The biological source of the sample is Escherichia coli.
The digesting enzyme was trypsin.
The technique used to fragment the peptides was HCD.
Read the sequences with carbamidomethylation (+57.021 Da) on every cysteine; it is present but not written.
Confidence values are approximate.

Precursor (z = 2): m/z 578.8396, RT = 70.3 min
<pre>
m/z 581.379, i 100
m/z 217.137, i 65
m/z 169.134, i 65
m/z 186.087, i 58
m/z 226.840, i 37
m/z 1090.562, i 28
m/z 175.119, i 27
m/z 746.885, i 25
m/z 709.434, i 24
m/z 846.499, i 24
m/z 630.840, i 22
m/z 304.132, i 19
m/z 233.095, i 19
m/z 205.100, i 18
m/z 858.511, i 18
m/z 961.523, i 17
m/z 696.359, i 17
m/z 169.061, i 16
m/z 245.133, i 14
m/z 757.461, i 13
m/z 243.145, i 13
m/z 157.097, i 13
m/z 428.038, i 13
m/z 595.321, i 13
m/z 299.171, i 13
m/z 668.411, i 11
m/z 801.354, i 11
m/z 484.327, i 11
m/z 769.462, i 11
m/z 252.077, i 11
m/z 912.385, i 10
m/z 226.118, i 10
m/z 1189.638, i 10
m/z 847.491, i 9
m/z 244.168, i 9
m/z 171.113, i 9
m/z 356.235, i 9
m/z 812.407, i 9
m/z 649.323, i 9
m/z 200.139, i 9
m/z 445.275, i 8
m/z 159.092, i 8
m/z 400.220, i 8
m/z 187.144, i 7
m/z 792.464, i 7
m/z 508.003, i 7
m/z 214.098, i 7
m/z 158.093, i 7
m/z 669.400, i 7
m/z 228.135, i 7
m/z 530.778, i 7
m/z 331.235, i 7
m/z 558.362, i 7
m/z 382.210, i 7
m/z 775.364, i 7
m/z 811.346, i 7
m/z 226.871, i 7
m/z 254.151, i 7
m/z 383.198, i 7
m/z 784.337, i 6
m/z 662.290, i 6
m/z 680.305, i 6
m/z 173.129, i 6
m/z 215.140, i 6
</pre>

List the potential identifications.
- ANLTAQINKLA, 0.99

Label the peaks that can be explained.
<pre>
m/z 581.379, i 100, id none
m/z 217.137, i 65, id none
m/z 169.134, i 65, id none
m/z 186.087, i 58, id b(2)
m/z 226.840, i 37, id none
m/z 1090.562, i 28, id none
m/z 175.119, i 27, id none
m/z 746.885, i 25, id none
m/z 709.434, i 24, id none
m/z 846.499, i 24, id none
m/z 630.840, i 22, id none
m/z 304.132, i 19, id none
m/z 233.095, i 19, id none
m/z 205.100, i 18, id none
m/z 858.511, i 18, id y(8)
m/z 961.523, i 17, id none
m/z 696.359, i 17, id none
m/z 169.061, i 16, id b(2)-NH3
m/z 245.133, i 14, id none
m/z 757.461, i 13, id y(7)
m/z 243.145, i 13, id none
m/z 157.097, i 13, id none
m/z 428.038, i 13, id none
m/z 595.321, i 13, id none
m/z 299.171, i 13, id b(3)
m/z 668.411, i 11, id none
m/z 801.354, i 11, id none
m/z 484.327, i 11, id none
m/z 769.462, i 11, id none
m/z 252.077, i 11, id none
m/z 912.385, i 10, id none
m/z 226.118, i 10, id none
m/z 1189.638, i 10, id none
m/z 847.491, i 9, id none
m/z 244.168, i 9, id none
m/z 171.113, i 9, id none
m/z 356.235, i 9, id none
m/z 812.407, i 9, id none
m/z 649.323, i 9, id none
m/z 200.139, i 9, id none
m/z 445.275, i 8, id y(4)
m/z 159.092, i 8, id none
m/z 400.220, i 8, id b(4)
m/z 187.144, i 7, id none
m/z 792.464, i 7, id none
m/z 508.003, i 7, id none
m/z 214.098, i 7, id none
m/z 158.093, i 7, id a(2)
m/z 669.400, i 7, id y(6)-NH3
m/z 228.135, i 7, id none
m/z 530.778, i 7, id none
m/z 331.235, i 7, id y(3)
m/z 558.362, i 7, id y(5)
m/z 382.210, i 7, id b(4)-H2O
m/z 775.364, i 7, id none
m/z 811.346, i 7, id none
m/z 226.871, i 7, id none
m/z 254.151, i 7, id none
m/z 383.198, i 7, id b(4)-NH3
m/z 784.337, i 6, id none
m/z 662.290, i 6, id none
m/z 680.305, i 6, id none
m/z 173.129, i 6, id none
m/z 215.140, i 6, id none
</pre>
Likely co-fragmented peptide: IMTMAVEDHQPPLVR [z=3] - 175.119 -> y(1), 245.133 -> b(2), 484.327 -> y(4), 581.379 -> y(5), 709.434 -> y(6), 846.499 -> y(7), 961.523 -> y(8), 1090.562 -> y(9), 1189.638 -> y(10)